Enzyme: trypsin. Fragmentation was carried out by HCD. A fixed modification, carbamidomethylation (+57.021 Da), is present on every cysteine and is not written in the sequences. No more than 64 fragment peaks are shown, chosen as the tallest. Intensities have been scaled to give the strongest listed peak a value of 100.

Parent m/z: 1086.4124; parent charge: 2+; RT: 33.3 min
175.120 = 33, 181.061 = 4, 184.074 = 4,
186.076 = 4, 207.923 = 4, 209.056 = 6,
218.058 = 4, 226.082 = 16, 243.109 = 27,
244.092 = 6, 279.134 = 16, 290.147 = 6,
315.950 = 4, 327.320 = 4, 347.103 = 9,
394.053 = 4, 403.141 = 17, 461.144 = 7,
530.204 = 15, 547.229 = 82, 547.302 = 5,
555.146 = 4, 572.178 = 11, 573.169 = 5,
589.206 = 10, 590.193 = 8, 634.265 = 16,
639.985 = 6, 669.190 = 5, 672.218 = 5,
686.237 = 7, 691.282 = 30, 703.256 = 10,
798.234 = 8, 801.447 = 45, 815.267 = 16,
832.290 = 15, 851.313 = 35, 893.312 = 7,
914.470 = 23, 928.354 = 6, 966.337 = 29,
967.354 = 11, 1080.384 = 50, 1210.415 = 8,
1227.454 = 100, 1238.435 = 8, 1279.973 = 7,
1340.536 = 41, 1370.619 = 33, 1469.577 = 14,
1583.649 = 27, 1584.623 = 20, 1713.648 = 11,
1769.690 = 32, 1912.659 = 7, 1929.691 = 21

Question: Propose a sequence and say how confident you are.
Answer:
- NQCGENEIFNDCGSPCDR	0.99

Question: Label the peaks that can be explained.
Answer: y1 at 175.120, y2 at 290.147, y4 at 547.229, y5 at 634.265, y6 at 691.282, y7 at 851.313, y8 at 966.337, y9 at 1080.384, y10 at 1227.454, y11 at 1340.536, y12 at 1469.577, y15 at 1769.690, b2 at 243.109, b3 at 403.141, b5 at 589.206, b6 at 703.256, b7 at 832.290, y4-NH3 at 530.204, y10-NH3 at 1210.415, b2-NH3 at 226.082, b5-NH3 at 572.178, b7-NH3 at 815.267, b8-NH3 at 928.354, int CG at 218.058, int EN at 244.092, int CGE at 347.103, int CGEN at 461.144

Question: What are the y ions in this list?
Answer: y1, y2, y4, y5, y6, y7, y8, y9, y10, y11, y12 and y15.